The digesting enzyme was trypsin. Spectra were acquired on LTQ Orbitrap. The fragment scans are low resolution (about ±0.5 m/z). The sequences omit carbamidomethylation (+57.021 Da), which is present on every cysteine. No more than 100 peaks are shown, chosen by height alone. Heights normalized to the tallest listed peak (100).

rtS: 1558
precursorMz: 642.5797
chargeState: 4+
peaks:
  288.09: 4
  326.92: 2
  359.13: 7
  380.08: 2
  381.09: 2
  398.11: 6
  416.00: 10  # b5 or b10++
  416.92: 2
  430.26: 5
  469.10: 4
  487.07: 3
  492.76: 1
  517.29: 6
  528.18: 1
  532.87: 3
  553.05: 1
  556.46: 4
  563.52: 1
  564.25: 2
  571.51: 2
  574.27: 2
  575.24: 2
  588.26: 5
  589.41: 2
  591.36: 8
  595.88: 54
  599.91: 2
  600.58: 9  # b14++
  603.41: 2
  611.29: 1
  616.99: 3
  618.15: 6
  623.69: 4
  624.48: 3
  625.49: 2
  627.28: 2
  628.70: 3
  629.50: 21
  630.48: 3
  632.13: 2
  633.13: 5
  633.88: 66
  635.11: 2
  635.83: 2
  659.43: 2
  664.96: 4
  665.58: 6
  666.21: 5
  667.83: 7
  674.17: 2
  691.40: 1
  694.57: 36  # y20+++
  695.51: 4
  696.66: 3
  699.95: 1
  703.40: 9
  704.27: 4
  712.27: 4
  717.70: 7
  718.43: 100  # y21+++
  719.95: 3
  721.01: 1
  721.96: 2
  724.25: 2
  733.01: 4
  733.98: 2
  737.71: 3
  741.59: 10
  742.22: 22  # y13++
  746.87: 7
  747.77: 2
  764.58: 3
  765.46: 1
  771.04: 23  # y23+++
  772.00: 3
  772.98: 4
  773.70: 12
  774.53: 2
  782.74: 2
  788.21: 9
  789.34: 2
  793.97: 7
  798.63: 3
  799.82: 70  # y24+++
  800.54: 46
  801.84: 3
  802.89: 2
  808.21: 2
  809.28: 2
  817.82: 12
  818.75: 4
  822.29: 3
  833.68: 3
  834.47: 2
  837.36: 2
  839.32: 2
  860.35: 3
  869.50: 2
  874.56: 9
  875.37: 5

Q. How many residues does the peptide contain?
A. Number of residues: 26.

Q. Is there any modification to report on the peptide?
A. None to report.

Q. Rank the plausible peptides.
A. GLSSAASAANAAIDHVRDWVLGSNGK (confidence 0.99)

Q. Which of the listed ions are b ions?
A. b14.

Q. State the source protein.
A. Malate dehydrogenase (mdh, A0A2N4TMT4, Ralstonia pickettii), residues 238 to 263.